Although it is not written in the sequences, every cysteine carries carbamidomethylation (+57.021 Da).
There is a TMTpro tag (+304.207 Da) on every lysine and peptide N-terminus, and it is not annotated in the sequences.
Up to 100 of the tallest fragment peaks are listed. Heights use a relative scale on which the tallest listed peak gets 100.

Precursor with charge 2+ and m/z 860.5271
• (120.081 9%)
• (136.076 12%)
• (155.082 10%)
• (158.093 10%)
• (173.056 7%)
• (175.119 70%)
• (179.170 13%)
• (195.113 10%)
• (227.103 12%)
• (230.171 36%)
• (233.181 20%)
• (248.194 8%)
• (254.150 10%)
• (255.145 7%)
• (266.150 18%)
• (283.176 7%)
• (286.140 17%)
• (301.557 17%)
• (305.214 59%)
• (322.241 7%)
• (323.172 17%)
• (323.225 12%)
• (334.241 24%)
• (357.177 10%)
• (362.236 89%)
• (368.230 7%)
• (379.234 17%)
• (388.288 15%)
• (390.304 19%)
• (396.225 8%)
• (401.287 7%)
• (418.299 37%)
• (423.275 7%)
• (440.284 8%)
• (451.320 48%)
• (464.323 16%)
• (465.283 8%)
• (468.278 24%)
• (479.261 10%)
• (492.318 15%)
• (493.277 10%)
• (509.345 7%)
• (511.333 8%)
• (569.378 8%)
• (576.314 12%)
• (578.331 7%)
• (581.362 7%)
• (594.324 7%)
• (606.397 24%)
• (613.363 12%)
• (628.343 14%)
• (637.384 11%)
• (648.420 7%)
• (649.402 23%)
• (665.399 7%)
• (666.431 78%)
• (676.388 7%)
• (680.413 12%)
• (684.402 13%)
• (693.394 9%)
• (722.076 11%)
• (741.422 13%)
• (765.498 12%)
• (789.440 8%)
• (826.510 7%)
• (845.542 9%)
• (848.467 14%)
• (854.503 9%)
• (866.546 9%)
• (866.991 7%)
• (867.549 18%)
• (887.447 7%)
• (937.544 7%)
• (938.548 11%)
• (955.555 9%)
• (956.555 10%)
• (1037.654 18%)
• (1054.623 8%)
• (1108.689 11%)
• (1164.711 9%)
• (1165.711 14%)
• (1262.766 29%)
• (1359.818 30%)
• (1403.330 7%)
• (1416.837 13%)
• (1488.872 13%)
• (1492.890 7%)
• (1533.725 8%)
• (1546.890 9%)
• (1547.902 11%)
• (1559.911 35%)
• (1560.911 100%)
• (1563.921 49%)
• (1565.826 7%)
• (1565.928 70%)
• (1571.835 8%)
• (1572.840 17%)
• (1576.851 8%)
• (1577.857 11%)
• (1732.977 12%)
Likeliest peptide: GPPGAGLTVPPALLR
Confidence: almost certain
Not ruled out: n/a
Elemental formula: C73[13C]7H135N19[15N]2O20
Monoisotopic mass: 1719.0368 Da
Precursor mass error: +1.7 ppm
Explained intensity: 34%
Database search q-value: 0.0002
Interpreted peaks:
y1	175.119
y3	401.287
y5	569.378
y6	666.431
y7	765.498
y8	866.546
y12	1164.711
b1	362.236
b4	613.363
b5	684.402
b6	741.422
b7	854.503
b8	955.555
b9	1054.623
y1-NH3	158.093
y6-NH3	649.402
b8-H2O	937.544
a1	334.241
a7	826.510
int(PPA)	266.150
int(PPGA)	323.172
int(PPAL)	379.234
int(PGAGL)	396.225
int(PPALL)	492.318
int(PPGAGL)	493.277
tag ion	305.214
b8 iso1	956.555

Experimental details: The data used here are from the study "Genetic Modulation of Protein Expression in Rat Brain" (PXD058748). The sample material stems from Rattus norvegicus. Sample conditions: material: whole brain. The peptides result from digestion with trypsin. Acquired on Orbitrap Fusion with HCD.